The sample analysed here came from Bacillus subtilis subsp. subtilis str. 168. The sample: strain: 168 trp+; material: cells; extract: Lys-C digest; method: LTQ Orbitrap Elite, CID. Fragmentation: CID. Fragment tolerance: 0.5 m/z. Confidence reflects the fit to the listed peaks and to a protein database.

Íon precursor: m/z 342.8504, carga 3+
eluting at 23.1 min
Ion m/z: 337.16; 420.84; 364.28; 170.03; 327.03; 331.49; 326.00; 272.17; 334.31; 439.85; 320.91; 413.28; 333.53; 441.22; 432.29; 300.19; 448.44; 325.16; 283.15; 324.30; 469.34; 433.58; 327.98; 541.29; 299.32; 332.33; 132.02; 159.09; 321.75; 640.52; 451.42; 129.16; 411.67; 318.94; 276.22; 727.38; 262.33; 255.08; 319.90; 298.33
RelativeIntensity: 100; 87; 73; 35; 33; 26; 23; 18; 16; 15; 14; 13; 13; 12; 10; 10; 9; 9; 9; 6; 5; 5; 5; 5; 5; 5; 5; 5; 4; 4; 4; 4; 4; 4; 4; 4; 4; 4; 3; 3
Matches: {"WISVQHEK": "secure"}
PTMs: none
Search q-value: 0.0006
Taxon: Bacillus subtilis
Stretches of unproven order: E7-K8
Peak identities: 129.16 y(1)-H2O | 272.17 a(2) | 276.22 y(2) | 300.19 b(2) | 320.91 y(5)^2 | 337.16 prec-H2O^3 | 364.28 y(6)^2 | 413.28 y(3) | 420.84 y(7)^2 | 541.29 y(4) | 640.52 y(5) | 727.38 y(6)